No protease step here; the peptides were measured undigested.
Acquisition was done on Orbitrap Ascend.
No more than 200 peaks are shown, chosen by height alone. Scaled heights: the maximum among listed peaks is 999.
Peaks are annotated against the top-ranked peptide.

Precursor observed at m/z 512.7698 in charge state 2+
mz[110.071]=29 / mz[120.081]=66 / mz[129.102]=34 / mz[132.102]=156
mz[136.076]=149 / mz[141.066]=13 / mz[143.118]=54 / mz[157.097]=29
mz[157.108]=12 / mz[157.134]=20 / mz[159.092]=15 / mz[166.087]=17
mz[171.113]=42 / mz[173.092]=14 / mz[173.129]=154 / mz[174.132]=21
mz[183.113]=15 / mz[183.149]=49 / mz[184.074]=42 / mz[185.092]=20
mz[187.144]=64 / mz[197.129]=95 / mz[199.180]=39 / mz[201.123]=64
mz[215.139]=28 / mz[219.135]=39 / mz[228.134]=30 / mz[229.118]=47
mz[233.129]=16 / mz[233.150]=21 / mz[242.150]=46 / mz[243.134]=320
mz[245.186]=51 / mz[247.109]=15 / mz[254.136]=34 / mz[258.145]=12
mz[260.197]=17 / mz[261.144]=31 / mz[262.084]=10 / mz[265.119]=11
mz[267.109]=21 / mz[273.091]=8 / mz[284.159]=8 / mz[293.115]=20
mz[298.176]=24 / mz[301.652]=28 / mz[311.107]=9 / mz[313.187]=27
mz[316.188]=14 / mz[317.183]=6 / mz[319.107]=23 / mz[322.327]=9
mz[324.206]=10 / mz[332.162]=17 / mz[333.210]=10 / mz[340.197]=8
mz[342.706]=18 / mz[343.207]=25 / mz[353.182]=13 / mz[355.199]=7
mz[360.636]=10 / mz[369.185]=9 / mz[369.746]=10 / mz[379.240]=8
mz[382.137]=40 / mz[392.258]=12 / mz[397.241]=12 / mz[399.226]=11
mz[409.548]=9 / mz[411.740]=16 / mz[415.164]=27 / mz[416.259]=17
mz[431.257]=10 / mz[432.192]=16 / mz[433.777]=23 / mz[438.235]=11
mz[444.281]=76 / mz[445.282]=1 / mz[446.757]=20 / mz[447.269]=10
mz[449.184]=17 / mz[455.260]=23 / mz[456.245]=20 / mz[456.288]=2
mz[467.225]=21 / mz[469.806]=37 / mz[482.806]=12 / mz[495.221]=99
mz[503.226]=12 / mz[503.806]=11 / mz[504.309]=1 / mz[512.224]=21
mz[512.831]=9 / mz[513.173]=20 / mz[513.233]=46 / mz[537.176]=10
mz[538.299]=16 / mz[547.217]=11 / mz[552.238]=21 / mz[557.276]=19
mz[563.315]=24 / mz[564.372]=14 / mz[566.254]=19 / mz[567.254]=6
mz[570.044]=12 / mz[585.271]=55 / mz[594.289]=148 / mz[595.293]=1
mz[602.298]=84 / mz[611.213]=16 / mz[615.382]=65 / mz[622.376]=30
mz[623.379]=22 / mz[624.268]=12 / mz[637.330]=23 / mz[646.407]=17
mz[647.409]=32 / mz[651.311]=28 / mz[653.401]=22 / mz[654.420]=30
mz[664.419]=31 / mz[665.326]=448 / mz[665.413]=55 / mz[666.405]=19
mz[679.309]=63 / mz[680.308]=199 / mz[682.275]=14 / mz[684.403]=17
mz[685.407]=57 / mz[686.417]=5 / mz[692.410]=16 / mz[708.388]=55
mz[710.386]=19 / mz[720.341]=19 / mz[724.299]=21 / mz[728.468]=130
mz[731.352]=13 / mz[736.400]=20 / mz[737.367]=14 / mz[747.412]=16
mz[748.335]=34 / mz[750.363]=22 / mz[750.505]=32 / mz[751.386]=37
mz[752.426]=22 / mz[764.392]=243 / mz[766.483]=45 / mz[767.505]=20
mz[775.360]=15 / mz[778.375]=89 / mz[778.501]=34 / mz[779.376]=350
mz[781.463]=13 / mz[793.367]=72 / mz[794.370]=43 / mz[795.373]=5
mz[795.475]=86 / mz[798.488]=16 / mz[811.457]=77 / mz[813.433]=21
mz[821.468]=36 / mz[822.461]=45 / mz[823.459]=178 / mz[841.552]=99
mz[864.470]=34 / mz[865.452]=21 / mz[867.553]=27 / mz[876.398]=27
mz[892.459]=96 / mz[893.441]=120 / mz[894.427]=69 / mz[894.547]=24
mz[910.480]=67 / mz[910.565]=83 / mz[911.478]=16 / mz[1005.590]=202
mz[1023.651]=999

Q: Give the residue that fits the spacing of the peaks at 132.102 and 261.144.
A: The gap amounts to 129.042; the matching residue is glutamate (E) at residue mass 129.043.

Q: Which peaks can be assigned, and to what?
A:
m/z 110.071: H immonium
m/z 132.102: y1
m/z 243.134: y2-H2O
m/z 261.144: y2
m/z 267.109: b2
m/z 382.137: b3
m/z 399.226: internal DIVA
m/z 467.225: a4
m/z 495.221: b4
m/z 594.289: b5
m/z 595.293: b5 13C
m/z 637.330: a6
m/z 665.326: b6
m/z 736.400: a7
m/z 764.392: b7
m/z 893.441: b8

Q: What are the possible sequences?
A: HEDIVAVEL, almost certain

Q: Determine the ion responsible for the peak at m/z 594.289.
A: The signal at m/z 594.289 is annotated b5: the first 5 residues (HEDIV), charge 1+.

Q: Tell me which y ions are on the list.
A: y1 and y2.